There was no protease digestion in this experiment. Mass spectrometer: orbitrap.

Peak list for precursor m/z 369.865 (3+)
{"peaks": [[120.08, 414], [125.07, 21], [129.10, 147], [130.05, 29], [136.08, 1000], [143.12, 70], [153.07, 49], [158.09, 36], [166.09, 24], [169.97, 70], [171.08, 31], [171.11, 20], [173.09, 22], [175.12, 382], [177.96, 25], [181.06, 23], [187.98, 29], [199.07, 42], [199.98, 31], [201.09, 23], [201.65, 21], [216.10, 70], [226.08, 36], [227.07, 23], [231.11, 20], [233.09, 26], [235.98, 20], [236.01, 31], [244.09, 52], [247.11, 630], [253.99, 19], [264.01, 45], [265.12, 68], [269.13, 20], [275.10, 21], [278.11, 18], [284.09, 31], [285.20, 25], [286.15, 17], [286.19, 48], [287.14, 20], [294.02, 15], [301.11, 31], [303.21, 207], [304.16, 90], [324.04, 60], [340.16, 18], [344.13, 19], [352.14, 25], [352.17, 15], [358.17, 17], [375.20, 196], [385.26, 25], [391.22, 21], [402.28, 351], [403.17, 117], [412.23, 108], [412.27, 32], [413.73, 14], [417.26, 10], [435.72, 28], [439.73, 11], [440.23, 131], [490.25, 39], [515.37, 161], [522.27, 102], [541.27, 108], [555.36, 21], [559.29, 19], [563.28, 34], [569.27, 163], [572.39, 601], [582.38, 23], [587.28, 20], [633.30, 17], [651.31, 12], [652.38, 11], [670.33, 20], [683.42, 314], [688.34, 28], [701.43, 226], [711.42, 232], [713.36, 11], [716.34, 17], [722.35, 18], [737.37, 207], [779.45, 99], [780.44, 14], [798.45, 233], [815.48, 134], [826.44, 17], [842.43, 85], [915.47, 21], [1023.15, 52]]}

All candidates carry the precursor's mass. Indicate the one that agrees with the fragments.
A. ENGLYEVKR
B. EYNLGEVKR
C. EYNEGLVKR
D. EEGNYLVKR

EYNEGLVKR, option C.

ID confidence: confident
Annotation: 175.12 y1; 303.21 y2; 402.28 y3; 201.65 y3++; 515.37 y4; 572.39 y5; 701.43 y6; 815.48 y7; 158.09 y1-NH3; 285.20 y2-H2O; 286.19 y2-NH3; 385.26 y3-NH3; 555.36 y5-NH3; 683.42 y6-H2O; 798.45 y7-NH3; 275.10 b2-H2O; 265.12 a2; 143.12 int. GL-CO; 171.11 int. GL; 216.10 int. NE-CO; 226.08 int. NE-H2O; 244.09 int. NE; 278.11 int. YN; 301.11 int. NEG; 136.08 imm(Y)